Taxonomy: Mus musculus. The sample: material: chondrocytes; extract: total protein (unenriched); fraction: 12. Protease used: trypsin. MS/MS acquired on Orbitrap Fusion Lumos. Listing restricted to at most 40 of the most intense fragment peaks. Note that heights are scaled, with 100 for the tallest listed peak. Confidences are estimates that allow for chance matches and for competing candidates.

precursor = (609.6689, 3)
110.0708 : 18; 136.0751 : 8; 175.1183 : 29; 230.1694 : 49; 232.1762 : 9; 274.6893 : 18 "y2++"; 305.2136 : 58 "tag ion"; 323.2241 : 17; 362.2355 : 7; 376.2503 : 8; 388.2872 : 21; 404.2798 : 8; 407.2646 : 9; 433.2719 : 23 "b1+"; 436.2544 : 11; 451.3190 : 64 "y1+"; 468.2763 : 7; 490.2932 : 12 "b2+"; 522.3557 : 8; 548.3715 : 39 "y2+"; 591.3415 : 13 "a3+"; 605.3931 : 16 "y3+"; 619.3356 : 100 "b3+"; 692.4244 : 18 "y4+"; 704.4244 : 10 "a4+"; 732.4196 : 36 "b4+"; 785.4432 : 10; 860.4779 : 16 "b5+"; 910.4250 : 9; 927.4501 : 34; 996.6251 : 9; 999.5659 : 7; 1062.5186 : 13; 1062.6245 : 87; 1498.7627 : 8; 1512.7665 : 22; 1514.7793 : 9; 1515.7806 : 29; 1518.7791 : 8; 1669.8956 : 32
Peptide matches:
1. [+304.2071]-QGELQQM[+15.9949]SGPK[+304.2071] (99%)
Bond coverage: 9 of 10
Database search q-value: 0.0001
Protein match: Ephexin-1 (Ngef, Q8CHT1)
Order not fixed by the main ion series: Q6-M7